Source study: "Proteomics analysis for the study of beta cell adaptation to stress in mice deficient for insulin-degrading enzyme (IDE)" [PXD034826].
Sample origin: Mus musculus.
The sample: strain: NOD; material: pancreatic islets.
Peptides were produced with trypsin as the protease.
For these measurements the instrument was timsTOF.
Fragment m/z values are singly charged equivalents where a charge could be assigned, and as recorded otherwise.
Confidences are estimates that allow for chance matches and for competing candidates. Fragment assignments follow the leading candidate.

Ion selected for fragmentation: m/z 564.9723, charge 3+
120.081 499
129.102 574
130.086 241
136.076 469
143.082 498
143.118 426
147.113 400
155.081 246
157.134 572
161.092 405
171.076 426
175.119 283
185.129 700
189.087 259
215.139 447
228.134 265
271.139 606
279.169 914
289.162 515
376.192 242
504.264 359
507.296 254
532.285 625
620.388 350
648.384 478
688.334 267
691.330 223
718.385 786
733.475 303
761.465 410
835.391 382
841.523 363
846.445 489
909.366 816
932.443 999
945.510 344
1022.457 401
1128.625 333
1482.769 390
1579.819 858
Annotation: y1-H2O+ (129.102) | y1-NH3+ (130.086) | y1+ (147.113) | a6+ (620.388) | b6+ (648.384) | y8+ (691.330) | a7+ (733.475) | b7+ (761.465) | y10+ (835.391) | y11+ (932.443) | y16+ (1482.769) | y17+ (1579.819)
Candidate peptides:
#1 LPSRPPLPGSGGSQSGAK (0.90)
Intensity explained: 30%; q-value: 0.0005; Protein match: Protein phosphatase methylesterase 1 (Ppme1, Q8BVQ5); Neutral mass: 1691.895 Da